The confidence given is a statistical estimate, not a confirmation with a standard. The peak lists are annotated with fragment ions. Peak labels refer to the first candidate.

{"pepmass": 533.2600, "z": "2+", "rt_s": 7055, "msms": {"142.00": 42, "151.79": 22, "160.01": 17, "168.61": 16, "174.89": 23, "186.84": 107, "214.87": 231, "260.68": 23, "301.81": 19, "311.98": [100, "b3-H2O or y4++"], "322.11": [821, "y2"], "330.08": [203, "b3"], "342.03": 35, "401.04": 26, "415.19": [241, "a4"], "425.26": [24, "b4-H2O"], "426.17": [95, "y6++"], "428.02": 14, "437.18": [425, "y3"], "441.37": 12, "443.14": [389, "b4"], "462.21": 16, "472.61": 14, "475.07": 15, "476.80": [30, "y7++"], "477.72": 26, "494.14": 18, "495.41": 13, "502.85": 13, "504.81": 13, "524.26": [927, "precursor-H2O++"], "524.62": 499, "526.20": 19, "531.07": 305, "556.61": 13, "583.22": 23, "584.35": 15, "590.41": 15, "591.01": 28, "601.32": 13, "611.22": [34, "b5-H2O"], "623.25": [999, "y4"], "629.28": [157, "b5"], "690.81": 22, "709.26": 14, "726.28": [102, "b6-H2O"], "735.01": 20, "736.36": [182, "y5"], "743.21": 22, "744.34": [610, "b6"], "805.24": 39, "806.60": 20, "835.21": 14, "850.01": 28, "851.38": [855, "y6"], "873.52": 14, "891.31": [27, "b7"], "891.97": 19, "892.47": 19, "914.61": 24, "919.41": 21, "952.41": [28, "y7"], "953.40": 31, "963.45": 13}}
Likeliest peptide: LTDLWDFR
Confidence: almost certain
Modified residues: none; Theoretical neutral mass: 1064.5291 Da; Precursor mass error: -22.2 ppm; Protein match: DsrA: sulfite reductase, dissimilatory-type, subunit alpha (dsrA, K0ND70); Position in protein: 118-125

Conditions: The sample was obtained from Desulfobacula toluolica Tol2. Sample details: strain: Tol2; material: cells. The enzyme used for digestion was trypsin. Tandem mass spectra were obtained on Bruker Daltonics amaZon series. Fragment tolerance: 0.5 m/z.